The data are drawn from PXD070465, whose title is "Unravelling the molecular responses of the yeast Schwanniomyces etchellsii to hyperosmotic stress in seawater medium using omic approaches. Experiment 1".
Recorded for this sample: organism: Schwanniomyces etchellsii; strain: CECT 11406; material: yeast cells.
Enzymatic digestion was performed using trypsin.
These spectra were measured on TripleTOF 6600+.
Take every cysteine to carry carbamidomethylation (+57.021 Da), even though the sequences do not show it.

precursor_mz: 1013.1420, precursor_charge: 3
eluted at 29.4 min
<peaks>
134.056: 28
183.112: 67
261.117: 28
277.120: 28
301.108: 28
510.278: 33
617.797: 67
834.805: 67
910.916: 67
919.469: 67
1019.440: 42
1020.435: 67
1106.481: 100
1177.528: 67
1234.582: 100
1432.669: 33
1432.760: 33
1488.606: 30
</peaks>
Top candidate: TFEANKLDWEVVVVDDASPDGTQDVCK, probability 0.60; alternatively none of these, probability 0.40
Matched peaks: 1019.440 is y9, 1106.481 is y10, 1177.528 is y11, 919.469 is b8, 1234.582 is b10, 617.797 is b10++, 1488.606 is y14-H2O, 277.120 is internal FE